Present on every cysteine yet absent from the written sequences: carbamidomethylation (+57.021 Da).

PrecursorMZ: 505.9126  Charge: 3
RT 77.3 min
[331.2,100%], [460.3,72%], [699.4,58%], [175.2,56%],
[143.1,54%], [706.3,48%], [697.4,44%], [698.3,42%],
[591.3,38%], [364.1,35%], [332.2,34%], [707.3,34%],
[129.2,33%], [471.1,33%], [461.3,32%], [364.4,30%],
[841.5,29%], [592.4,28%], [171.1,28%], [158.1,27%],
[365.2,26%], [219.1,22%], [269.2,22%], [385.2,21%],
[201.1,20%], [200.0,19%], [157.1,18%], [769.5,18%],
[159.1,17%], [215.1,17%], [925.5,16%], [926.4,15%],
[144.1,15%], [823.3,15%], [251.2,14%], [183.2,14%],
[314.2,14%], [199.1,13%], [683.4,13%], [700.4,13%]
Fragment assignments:
ion	m/z
y1-H2O	157.1
y1-NH3	158.1
y1	175.2
y3-NH3	314.2
y3	331.2
b3	364.1
y4	460.3
y5	591.3
b6	697.4
y6	706.3
b8	925.5
Proposed sequence: ILHMSDIDMEGVR
Match probability: 0.99
Other possibilities: n/a
Molecular formula: C63H106N18O21S2
Calculated mass: 1514.7221 Da
Mass error: -4.1 ppm
Intensity explained: 39%
Cleavages seen: 7 of 12
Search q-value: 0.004
Protein's organism: Prymnesium parvum
Observed mass: 1514.716 Da
Order not shown by the fragments: I1-H3, M4-D6, G11-V12

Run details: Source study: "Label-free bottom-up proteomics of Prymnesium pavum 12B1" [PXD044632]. organism=Prymnesium parvum. Sample details: strain: 12B1; material: lyophilized cell pellet; extract: tryptic peptides (urea/SDS lysate). Digestion of the proteins employed trypsin. Instrument = Orbitrap Fusion; fragmentation = HCD. Fragment tolerance: 0.5 m/z.